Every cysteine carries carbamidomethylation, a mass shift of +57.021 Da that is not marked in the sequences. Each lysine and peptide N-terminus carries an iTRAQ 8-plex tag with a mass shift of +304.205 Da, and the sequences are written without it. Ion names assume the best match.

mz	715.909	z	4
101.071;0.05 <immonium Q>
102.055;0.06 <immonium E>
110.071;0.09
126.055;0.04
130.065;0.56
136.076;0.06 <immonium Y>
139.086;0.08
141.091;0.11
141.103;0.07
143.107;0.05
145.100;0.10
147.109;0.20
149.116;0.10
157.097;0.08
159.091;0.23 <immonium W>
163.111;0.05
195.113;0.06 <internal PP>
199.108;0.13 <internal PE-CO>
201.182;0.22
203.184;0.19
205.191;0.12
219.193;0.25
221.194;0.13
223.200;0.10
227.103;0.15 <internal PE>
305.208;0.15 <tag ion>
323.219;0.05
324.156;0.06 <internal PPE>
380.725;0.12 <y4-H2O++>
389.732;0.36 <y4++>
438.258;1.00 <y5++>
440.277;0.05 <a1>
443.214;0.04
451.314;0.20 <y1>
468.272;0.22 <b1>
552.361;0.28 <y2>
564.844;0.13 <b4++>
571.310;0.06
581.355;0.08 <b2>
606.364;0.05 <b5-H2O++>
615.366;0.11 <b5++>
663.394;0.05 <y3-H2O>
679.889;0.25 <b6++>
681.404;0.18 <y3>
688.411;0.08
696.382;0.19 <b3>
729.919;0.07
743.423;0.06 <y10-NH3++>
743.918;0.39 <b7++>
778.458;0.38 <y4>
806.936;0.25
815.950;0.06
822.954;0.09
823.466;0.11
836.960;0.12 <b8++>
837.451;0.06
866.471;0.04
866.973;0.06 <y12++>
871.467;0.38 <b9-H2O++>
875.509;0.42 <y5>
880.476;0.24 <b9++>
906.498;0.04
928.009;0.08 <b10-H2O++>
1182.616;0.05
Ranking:
1. YLDKTEQWSLLPPETK (prob. 0.99)
PTMs: only the fixed ones; Elemental formula: C111[13C]21H210N29[15N]3O37; Calculated monoisotopic mass: 2859.6150 Da; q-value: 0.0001; Observed mass: 2859.607 Da

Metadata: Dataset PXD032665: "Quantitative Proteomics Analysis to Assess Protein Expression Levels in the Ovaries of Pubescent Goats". Taxonomy: Capra hircus. Sample details: strain: Anhui white goat; material: ovary; itraq mix: prepubertal and pubertal ovaries. Proteins were proteolysed with trypsin. Acquisition instrument: Q Exactive HF.